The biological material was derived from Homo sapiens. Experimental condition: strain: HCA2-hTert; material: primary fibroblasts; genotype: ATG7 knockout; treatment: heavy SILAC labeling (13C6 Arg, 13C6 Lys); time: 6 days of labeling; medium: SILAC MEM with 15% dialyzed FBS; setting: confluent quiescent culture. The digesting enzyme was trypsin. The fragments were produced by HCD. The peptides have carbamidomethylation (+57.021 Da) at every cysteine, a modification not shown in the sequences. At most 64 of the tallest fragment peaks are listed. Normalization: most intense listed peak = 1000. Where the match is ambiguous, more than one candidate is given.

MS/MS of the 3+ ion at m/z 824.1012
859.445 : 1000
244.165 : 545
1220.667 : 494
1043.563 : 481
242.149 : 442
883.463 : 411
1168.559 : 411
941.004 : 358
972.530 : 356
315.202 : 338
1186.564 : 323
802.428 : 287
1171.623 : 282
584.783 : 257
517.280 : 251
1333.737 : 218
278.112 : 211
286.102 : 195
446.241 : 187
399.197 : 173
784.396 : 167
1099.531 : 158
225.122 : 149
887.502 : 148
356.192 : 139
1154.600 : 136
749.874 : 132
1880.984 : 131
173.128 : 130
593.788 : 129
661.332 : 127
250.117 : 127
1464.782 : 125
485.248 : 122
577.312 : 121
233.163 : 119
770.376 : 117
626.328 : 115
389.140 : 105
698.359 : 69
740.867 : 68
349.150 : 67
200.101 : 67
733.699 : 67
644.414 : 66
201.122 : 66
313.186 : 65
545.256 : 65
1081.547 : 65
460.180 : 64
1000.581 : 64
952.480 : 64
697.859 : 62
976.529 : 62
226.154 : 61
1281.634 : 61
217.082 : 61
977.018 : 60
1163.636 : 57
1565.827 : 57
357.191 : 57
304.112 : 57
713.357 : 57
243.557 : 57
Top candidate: LFN[+0.9840]HLSAVSESIQALGWVAMAPK [very strong]
Monoisotopic mass: 2469.2726 Da; Precursor error: +3.7 ppm; Share of listed intensity explained: 67%; Protein: Adenylyl cyclase-associated protein 1 (CAP1, Q01518); Taxon: Homo sapiens; Measured neutral mass: 2469.282 Da
Labelled peaks: y_8 = 859.445 | y_2 = 244.165 | y_10 = 1043.563 | IQ internal = 242.149 | b_8 = 883.463 | b_11-H2O = 1168.559 | y_9 = 972.530 | y_3 = 315.202 | b_11 = 1186.564 | y_7 = 802.428 | y_11 = 1171.623 | b_11-H2O++ = 584.783 | y_5 = 517.280 | SES-H2O internal = 286.102 | y_4 = 446.241 | b_7 = 784.396 | b_10 = 1099.531 | y_11-NH3 = 1154.600 | b_14++ = 749.874 | LS-CO internal = 173.128 | b_11++ = 593.788 | a_2 = 233.163 | b_5 = 626.328 | b_14-H2O++ = 740.867 | QA internal = 200.101 | LS internal = 201.122 | IQA internal = 313.186 | b_9-H2O = 952.480 | y_2-H2O = 226.154 | b_12-H2O = 1281.634 | SE internal = 217.082 | LGW internal = 357.191 | SES internal = 304.112 | b_6 = 713.357